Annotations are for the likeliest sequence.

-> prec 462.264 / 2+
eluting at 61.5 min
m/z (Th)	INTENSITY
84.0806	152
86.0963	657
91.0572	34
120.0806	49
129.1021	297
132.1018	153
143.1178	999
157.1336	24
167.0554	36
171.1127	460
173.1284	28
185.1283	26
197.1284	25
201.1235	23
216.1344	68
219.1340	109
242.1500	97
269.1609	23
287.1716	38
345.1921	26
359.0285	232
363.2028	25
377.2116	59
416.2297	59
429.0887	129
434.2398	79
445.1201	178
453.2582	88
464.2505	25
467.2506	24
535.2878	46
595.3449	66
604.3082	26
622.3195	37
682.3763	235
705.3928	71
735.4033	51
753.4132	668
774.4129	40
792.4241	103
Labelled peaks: 132.1018 [y1] | 219.1340 [y2] | 467.2506 [y4] | 595.3449 [y5] | 682.3763 [y6] | 753.4132 [y7] | 377.2116 [y7++] | 171.1127 [b2] | 242.1500 [b3] | 705.3928 [b7] | 792.4241 [b8] | 201.1235 [y2-H2O] | 735.4033 [y7-H2O] | 774.4129 [b8-H2O] | 143.1178 [a2] | 453.2582 [p-H2O++] | 157.1336 [LA-CO internal] | 185.1283 [LA internal] | 216.1344 [SK internal] | 269.1609 [ASK-H2O internal] | 287.1716 [ASK internal] | 345.1921 [SKF-H2O internal] | 363.2028 [SKF internal] | 434.2398 [ASKF internal] | 464.2505 [SKFT internal] | 84.0806 [imm(K-NH3)] | 86.0963 [imm(L/I)] | 120.0806 [imm(F)]
Proposed peptide: GLASKFTSL 99%
Mods: none | Chemical formula: C42H70N10O13 | Share of listed intensity explained: 80% | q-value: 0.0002 | Source protein: U3 small nucleolar ribonucleoprotein protein MPP10 (MPHOSPH10, O00566) | Residues: 34-42 | Measured neutral mass: 922.513 Da | Order not fixed by the main ion series: G1-L2, F6-T7

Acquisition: Sample from Homo sapiens. Conditions of this sample: run type: fraction series; strain: SK-N-MC expressing HLA-A*02:01; material: cells; health: Ewing sarcoma; treatment: interferon gamma; dose: 100 IU/mL; time: 24 h; extract: HLA class I peptides (bb7.2 immunoprecipitation); fraction: 2. No protease was used to prepare these peptides. Setup: Orbitrap Fusion, HCD.